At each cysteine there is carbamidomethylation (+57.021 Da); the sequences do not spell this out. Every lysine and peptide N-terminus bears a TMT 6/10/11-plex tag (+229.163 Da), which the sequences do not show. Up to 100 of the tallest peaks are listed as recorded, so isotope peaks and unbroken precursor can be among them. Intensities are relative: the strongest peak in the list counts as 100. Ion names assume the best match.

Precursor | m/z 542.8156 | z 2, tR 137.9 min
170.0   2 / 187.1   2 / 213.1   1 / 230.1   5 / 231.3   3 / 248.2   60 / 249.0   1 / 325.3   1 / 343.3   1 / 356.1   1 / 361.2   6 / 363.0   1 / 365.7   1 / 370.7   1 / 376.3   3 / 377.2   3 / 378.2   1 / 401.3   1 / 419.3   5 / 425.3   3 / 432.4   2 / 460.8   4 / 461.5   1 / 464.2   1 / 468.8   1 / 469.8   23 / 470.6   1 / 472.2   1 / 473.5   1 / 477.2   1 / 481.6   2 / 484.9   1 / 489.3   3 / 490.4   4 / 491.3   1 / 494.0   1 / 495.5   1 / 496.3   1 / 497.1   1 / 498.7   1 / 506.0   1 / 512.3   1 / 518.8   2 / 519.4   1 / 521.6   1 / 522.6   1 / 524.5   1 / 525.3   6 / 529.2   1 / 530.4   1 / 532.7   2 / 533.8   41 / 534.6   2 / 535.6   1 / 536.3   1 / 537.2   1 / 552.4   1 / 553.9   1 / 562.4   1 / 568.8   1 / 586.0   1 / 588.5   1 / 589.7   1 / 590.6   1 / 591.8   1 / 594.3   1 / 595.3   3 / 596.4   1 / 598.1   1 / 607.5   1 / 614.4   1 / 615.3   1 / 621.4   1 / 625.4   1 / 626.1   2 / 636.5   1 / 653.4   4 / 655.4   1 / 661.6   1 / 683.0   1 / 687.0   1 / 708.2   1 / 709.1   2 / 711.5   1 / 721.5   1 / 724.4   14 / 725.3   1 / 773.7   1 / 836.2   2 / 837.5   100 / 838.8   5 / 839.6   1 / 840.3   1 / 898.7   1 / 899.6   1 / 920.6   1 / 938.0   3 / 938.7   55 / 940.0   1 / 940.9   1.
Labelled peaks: 248.2 [y2], 361.2 [y3], 432.4 [y4], 595.3 [y5], 377.2 [b1], 490.4 [b2], 653.4 [b3], 724.4 [b4], 837.5 [b5], 938.7 [b6], 230.1 [y2-H2O], 533.8 [prec-H2O(2+)], 378.2 [b1 M+1], 491.3 [b2 M+1], 596.4 [y5 M+1], 725.3 [b4 M+1]
Matches:
* FLYAITQ - 0.99
Modifications: only the fixed ones
Elemental formula: C50[13C]4H82N9[15N]O13
Theoretical neutral mass: 1083.6167 Da
Matched intensity: 71%
Backbone bonds with an ion: 6 of 6
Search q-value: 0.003
Neutral mass: 1083.617 Da

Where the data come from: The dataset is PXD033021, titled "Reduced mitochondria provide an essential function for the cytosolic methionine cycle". Organism of origin: Paratrimastix pyriformis. Conditions of this sample: material: cells; tmt channels: differential centrifugation subcellular fractions (LOPIT). The digestion used trypsin. Fragmentation: CID; instrument: Orbitrap Fusion. Fragments were measured at unit resolution, so match them within 0.5 m/z.